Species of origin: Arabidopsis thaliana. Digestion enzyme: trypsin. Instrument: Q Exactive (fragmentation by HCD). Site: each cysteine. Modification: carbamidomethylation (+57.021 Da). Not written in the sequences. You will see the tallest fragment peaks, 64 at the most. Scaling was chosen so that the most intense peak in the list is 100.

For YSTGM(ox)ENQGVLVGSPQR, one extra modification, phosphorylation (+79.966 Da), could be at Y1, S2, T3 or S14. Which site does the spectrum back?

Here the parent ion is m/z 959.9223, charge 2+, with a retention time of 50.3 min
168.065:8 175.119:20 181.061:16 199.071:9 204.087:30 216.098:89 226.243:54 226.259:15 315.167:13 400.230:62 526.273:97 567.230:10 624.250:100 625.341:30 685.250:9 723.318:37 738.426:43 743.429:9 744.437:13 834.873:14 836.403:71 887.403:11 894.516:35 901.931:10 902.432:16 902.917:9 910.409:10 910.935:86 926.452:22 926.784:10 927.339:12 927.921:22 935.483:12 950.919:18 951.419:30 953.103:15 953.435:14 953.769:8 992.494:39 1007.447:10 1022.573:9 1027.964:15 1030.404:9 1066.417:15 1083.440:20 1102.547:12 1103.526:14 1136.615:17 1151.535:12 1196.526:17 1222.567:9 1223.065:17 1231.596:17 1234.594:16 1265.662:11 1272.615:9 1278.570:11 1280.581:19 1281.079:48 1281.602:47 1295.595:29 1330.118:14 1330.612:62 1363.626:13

Fits S14, not T3: y5 at 624.250, y7 at 836.403 and y9 at 992.494. Checked against y5 at 624.250, y7 at 836.403 and y9 at 992.494: S14 fits, no fit for S2. Ion evidence (y5 at 624.250, y7 at 836.403 and y9 at 992.494) fits S14, not Y1. The modification is placed on S14, which gives YSTGM(ox)ENQGVLVGS(ph)PQR.

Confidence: very high
Labelled peaks:
175.119: y1
400.230: y3
526.273: y5-H3PO4
567.230: y4
624.250: y5
625.341: y6-H3PO4
685.250: b6
723.318: y6
738.426: y7-H3PO4
834.873: y15²⁺
836.403: y7
894.516: y9-H3PO4
910.935: p-H3PO4²⁺
927.921: p-CH4SO²⁺
950.919: p-H2O²⁺
951.419: p-H2O²⁺ isotope
992.494: y9
1022.573: y10-H3PO4
1066.417: b10-NH3
1083.440: b10
1102.547: y10-H2O
1103.526: y10-NH3
1136.615: y11-H3PO4
1196.526: b11
1231.596: b12-CH4SO
1234.594: y11
1265.662: y12-H3PO4
1278.570: b12-NH3
1295.595: b12
1363.626: y12